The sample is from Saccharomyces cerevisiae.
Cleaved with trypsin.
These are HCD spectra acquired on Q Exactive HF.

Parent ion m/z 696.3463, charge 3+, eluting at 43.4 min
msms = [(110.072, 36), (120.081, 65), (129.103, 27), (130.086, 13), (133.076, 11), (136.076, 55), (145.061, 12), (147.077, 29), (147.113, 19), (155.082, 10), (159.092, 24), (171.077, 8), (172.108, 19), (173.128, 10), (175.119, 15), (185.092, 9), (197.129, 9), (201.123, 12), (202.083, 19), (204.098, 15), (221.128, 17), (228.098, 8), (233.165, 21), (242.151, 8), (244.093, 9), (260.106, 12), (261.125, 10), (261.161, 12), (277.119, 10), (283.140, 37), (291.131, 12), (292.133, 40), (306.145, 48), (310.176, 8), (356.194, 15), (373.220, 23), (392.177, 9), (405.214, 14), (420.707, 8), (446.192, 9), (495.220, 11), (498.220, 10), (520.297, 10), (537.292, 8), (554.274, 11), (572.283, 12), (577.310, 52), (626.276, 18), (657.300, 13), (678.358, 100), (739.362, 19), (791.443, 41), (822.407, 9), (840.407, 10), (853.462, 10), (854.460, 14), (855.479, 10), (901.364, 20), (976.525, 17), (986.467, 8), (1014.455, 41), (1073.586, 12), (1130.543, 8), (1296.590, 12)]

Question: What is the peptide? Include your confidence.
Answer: YGADIHN(+0.98)ELPGQITGFPTR, probability 95%

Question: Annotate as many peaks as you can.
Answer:
immonium H	110.072
immonium F	120.081
immonium Y	136.076
int. PG	155.082
y1	175.119
int. QI	242.151
int. GAD	244.093
int. PGQ	283.140
b3	292.133
int. TGF	306.145
y3-NH3	356.194
y3	373.220
int. IHN(+0.98)E	495.220
y10++	537.292
y5	577.310
b6	657.300
y6	678.358
y7	791.443
b8	901.364
y9	976.525
a9	986.467
b9	1014.455
y10	1073.586
b12	1296.590

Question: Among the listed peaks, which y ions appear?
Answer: y1, y3, y5, y6, y7, y9 and y10.